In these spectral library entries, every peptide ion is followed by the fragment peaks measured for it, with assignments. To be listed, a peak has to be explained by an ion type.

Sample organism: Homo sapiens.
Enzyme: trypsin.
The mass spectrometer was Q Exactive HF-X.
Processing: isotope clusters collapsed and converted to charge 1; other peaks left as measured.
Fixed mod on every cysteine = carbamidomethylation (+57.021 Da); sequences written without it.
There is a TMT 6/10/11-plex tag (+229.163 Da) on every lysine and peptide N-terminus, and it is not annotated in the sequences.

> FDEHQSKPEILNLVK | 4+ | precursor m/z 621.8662
110.07 54 H immonium
120.08 14 F immonium
227.10 13 int(PE)
230.17 91 tag ion
376.28 100 y1
475.34 66 y2
492.27 49 b2
588.43 19 y3
702.47 36 y4
730.37 14 a4
758.37 35 b4
886.43 29 b5
1302.72 19 a7
1330.72 70 b7
1528.82 28 a9
1538.79 15 b9-18
1556.81 97 b9
1641.90 23 a10
1669.90 31 b10
1864.13 48 y12
1897.02 25 b12
Est. probability: 99%